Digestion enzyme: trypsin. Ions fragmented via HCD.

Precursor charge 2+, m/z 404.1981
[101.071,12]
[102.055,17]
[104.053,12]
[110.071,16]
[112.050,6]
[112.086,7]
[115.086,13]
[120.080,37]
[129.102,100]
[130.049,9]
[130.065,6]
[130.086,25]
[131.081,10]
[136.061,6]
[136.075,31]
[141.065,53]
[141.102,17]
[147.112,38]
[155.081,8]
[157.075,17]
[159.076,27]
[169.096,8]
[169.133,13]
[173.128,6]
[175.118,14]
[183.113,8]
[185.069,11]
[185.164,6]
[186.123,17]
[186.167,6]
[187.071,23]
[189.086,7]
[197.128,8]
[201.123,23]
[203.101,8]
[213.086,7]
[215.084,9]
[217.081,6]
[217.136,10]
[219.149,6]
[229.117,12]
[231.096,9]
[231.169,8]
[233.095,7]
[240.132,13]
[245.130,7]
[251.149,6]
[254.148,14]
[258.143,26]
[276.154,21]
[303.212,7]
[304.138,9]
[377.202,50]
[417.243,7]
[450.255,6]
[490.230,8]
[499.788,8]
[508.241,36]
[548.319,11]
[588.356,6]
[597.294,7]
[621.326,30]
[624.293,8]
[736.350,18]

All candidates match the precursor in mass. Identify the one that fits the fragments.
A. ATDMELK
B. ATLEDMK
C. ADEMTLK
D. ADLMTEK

Answer: D
b and y ions matched in the spectrum: 2 for A, 2 for B, 4 for C and 7 for D.

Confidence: 99%
Explained peaks: 147.112 y1, 276.154 y2, 377.202 y3, 508.241 y4, 621.326 y5, 736.350 y6, 187.071 b2, 129.102 y1-H2O, 130.086 y1-NH3, 258.143 y2-H2O, 490.230 y4-H2O, 159.076 a2, 102.055 E immonium, 104.053 M immonium